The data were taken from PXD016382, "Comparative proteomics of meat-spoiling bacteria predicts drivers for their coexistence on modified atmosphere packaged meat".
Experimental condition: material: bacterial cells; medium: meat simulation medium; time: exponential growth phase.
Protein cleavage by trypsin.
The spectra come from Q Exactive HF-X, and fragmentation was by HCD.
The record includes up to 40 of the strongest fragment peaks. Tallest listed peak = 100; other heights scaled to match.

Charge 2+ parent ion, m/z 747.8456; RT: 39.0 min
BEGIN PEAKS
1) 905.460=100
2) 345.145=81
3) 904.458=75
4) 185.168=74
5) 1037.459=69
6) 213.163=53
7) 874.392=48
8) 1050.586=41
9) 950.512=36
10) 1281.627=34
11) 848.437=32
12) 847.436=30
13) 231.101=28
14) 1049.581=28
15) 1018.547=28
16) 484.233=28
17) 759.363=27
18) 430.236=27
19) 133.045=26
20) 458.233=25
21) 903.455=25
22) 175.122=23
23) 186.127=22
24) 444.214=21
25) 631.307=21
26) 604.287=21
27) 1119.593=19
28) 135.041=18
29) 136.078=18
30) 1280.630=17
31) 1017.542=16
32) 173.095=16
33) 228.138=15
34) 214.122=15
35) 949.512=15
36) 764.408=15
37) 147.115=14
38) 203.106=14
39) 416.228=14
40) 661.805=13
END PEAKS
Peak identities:
ion	m/z
y1 +R	175.122
y4 +GHD	484.233
y5 +F	631.307
y6 +Q	759.363
y7 +D	874.392
y8 +Y	1037.459
y10++ +GL	604.287
y11++ +D	661.805
b2 +AT	173.095
b4 +DG	345.145
b5 +L	458.233
a5	430.236
imm Y	136.078
Possible sequences: {"ATDGLYDQFGHDR": "99%"}
Calculated monoisotopic mass: 1493.6535 Da
Precursor error: +15.5 ppm
Matched intensity: 34%
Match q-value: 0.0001
Protein: Alpha-ketoacid dehydrogenase subunit beta (CNY62_01965, A0A1D2K762)
Location: 40-52
Organism: Brochothrix thermosphacta
Measured neutral mass: 1493.677 Da